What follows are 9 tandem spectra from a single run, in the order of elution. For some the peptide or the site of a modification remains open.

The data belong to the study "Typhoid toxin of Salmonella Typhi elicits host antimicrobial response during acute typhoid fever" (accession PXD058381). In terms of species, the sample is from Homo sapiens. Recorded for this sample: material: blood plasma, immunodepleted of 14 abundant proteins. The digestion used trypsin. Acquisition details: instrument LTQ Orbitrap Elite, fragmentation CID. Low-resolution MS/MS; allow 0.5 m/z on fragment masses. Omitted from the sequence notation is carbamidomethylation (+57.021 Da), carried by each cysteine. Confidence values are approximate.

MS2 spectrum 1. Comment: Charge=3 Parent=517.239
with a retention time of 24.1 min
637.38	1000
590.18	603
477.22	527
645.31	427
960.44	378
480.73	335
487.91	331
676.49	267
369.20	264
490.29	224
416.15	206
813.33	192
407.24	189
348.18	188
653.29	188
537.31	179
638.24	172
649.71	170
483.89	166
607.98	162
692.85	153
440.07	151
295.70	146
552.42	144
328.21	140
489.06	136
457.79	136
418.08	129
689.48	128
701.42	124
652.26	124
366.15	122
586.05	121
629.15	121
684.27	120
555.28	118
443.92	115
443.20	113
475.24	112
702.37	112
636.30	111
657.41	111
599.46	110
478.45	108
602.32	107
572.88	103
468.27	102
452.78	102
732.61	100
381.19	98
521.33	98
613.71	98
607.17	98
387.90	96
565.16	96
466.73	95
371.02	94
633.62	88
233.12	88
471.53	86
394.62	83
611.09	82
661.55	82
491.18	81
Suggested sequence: VN[Ammonia-loss]KDDEEFIESNK [0.70]
Peak labels:
- y3, 348.18
- y6^2, 369.20
- b7^2, 407.24
- y4, 477.22
- b8^2, 480.73
- b9^2 or b5-18, 537.31
- b5, 555.28
- y5, 590.18
- y10^2, 613.71
- b11^2, 645.31
- b6, 684.27
- b7, 813.33
- b8, 960.44

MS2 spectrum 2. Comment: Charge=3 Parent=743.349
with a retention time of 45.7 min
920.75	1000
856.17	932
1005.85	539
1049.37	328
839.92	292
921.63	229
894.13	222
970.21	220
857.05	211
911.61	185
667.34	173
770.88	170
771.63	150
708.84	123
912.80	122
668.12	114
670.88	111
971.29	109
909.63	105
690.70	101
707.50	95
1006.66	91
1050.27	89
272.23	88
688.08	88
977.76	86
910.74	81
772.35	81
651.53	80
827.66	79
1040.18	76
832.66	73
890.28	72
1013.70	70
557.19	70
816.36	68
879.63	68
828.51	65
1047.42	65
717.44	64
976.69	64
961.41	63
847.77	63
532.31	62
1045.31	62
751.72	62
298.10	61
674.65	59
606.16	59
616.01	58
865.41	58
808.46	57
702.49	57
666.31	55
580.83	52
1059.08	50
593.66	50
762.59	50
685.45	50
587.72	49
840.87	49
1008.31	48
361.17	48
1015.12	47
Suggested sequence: MSAVEGICTSESPVIDHQGT[Dehydrated]K [0.35]; alternatively MSAVEGICTSESPVID[Dehydrated]HQGTK [0.25]; alternatively MSAVEGICTSES[Dehydrated]PVIDHQGTK [0.15]
Positional isomers that this scan does not fully resolve.
Peak labels under the best match:
- b3-18, 272.23
- y10^2, 532.31
- b6-18, 557.19
- y6, 667.34
- y19^3, 670.88
- y13^2, 690.70
- y14^2, 770.88
- b15-18^2, 772.35
- y15^2, 827.66
- y16^2, 856.17
- y8, 879.63
- y17-18^2, 911.61
- y17^2, 920.75
- y18^2, 970.21
- y9, 976.69
- y19^2, 1005.85
- y20^2, 1049.37

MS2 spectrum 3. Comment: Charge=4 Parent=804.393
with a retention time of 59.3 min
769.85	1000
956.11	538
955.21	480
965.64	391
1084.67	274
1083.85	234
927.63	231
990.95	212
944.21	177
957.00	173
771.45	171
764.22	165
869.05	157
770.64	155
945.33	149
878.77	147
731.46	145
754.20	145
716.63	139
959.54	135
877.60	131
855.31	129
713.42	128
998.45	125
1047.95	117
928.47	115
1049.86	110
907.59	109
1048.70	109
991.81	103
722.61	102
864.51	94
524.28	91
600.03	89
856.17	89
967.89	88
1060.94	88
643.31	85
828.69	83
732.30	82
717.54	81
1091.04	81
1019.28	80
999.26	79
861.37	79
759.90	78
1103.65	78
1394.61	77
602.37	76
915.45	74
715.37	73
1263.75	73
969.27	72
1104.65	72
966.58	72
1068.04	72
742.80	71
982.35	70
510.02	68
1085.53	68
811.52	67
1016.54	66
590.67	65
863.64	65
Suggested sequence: GHVLFRPTVSQQQS[Formyl]CPTCSTSLLNGHFK [0.25]; alternatively [Formyl]-GHVLFRPTVSQQQSCPTCSTSLLNGHFK [0.15]; alternatively GHVLFRPTVS[Formyl]QQQSCPTCSTSLLNGHFK [0.10]
Positional isomers that this scan does not fully resolve.
Peak labels under the best match:
- y5, 602.37
- y6, 715.37
- y20^3, 769.85
- b15^2, 877.60
- y8, 915.45
- y9-18, 998.45
- y9-18 isotope, 999.26
- y9, 1016.54
- y18^2, 1060.94
- b19-18^2, 1091.04
- y10, 1103.65
- y11, 1263.75

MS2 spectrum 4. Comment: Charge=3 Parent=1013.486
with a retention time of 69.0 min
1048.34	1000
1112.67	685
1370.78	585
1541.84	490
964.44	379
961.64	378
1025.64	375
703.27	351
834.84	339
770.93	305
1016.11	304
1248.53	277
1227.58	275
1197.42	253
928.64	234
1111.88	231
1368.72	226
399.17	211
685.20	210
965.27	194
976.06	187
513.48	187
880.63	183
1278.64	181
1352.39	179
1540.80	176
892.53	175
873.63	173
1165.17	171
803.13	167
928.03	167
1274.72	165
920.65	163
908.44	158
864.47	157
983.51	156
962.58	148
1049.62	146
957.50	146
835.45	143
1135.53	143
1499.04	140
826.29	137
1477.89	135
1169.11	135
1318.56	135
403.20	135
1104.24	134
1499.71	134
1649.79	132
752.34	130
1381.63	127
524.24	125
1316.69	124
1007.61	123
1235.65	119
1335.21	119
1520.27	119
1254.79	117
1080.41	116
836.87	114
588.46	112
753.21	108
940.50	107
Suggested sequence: [Formyl]-GMADQDGLKPTIDKPSEDSPPLEM[Oxidation]LGPR [0.80]
Peak labels:
- b4, 403.20
- b7, 703.27
- y14^2, 770.93
- y15^2, 834.84
- y16^2, 892.53
- y8, 928.64
- b18^2, 964.44
- y9, 1025.64
- y19^2, 1048.34
- y10, 1112.67
- y21^2, 1169.11
- y22^2, 1197.42
- y11, 1227.58
- y23^2, 1254.79
- b13, 1370.78
- y14, 1540.80

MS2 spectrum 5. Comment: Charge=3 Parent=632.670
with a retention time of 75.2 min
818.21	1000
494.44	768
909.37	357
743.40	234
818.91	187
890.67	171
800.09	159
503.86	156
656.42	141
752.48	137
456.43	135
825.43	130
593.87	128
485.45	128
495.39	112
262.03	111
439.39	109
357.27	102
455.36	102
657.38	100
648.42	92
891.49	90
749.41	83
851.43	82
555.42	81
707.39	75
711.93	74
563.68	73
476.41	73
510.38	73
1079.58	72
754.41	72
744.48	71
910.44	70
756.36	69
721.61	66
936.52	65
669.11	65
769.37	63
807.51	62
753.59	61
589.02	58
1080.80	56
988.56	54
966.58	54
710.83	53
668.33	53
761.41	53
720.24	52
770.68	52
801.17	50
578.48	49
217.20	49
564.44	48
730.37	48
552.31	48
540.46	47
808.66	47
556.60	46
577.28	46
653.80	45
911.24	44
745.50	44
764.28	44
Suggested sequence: TCPKPDD[Dehydrated]LPFSTVVPLK [0.45]; alternatively TCPKPD[Dehydrated]DLPFSTVVPLK [0.45]
Positional isomers that this scan does not fully resolve.
Peak labels under the best match:
- b2, 262.03
- y3, 357.27
- y4-17, 439.39
- b8^2, 455.36
- y4, 456.43
- y9-18^2, 485.45
- y9^2, 494.44
- b9^2, 503.86
- y5, 555.42
- b10^2, 577.28
- y6, 656.42
- y7, 743.40
- y7 isotope, 744.48
- y14^2, 769.37
- y15^2, 818.21
- b15^2, 818.91
- y8, 890.67
- y8 isotope, 891.49
- b8, 909.37
- b8 isotope, 910.44

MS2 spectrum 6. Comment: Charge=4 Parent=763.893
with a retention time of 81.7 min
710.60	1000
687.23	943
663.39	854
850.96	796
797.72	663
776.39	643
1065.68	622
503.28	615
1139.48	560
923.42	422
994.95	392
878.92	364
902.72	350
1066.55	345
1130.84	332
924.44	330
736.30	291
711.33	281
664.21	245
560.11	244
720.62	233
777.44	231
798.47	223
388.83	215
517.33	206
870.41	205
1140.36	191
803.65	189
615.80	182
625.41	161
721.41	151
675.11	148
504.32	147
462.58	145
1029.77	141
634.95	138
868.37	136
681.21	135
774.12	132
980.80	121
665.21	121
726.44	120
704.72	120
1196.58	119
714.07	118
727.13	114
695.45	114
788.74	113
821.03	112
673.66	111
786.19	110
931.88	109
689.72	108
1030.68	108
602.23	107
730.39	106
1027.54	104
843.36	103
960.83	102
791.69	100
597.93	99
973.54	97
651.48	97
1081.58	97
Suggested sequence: no confident match

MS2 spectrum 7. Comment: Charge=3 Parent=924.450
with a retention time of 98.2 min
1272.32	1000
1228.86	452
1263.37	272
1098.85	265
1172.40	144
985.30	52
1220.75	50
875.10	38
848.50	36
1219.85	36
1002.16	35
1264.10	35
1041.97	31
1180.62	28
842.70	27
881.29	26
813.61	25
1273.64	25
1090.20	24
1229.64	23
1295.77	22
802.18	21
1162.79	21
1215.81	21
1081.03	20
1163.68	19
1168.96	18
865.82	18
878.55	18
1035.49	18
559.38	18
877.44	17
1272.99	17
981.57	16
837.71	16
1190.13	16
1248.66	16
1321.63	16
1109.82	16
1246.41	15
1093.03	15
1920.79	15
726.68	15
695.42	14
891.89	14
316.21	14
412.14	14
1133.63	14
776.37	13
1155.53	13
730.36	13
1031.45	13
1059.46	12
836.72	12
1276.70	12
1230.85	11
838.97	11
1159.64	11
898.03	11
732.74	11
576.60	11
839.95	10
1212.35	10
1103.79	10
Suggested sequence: FATTFYQHLADSKNDNDNIFLSPL [0.90]
Peak labels:
- b22^3, 848.50
- b17^2, 985.30
- b18^2, 1041.97
- b19^2, 1098.85
- b20^2, 1172.40
- b10, 1180.62
- b21-18^2, 1219.85
- b21^2, 1228.86
- b22-18^2, 1263.37
- b22^2, 1272.32
- b11, 1295.77

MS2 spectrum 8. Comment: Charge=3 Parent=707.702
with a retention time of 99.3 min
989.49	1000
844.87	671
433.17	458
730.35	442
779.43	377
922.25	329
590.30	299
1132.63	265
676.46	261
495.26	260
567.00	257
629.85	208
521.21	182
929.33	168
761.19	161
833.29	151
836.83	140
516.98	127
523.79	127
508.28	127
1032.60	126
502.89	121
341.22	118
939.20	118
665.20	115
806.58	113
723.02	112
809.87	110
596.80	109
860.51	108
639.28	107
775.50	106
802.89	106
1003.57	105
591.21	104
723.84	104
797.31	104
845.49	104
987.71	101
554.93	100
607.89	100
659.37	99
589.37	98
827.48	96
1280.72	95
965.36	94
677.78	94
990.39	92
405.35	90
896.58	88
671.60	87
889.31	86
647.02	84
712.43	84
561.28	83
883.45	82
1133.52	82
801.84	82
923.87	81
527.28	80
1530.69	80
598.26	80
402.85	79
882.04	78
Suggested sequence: [Formyl]-KIYPTVNCQPLGMISLMK [0.80]
Peak labels:
- b3, 433.17
- y9^2, 495.26
- b8^2, 502.89
- b9^2, 567.00
- y11^2, 639.28
- b6-18, 712.43
- b6, 730.35
- y7, 779.43
- y15^2, 844.87
- b16^2, 922.25
- y9, 989.49
- y9 isotope, 990.39
- b9, 1132.63
- b9 isotope, 1133.52
- b13, 1530.69

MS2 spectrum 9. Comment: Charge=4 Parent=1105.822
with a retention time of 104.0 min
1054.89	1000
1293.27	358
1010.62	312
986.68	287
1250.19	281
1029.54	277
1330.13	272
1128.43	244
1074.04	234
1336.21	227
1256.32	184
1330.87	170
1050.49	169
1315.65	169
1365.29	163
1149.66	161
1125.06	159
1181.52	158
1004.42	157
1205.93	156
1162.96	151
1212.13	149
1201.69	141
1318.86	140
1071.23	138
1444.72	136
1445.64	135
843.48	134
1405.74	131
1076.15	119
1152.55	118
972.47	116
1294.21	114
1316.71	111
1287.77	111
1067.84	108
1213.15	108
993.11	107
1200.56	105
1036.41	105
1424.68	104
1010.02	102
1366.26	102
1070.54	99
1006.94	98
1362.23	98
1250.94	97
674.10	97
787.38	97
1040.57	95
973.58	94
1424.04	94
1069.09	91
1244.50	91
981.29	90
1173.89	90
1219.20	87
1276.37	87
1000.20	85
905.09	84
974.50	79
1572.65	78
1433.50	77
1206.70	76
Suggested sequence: GFPIKEDFLEQSEQLFGAKPVSLTGKQEDDLANINQWVK picked at isotope +1 [0.85]
Peak labels:
- y6 or b7, 787.38
- y8, 972.47
- y17^2 or b27-18^3, 986.68
- y27^3, 1010.62
- b29^3 or b19-18^2, 1074.04
- y20^2, 1128.43
- y10, 1200.56
- y33^3, 1250.19
- y23^2, 1256.32
- y34^3, 1293.27
- y11, 1315.65
- y11 isotope, 1316.71
- y12, 1444.72
- y12 isotope, 1445.64
- y13, 1572.65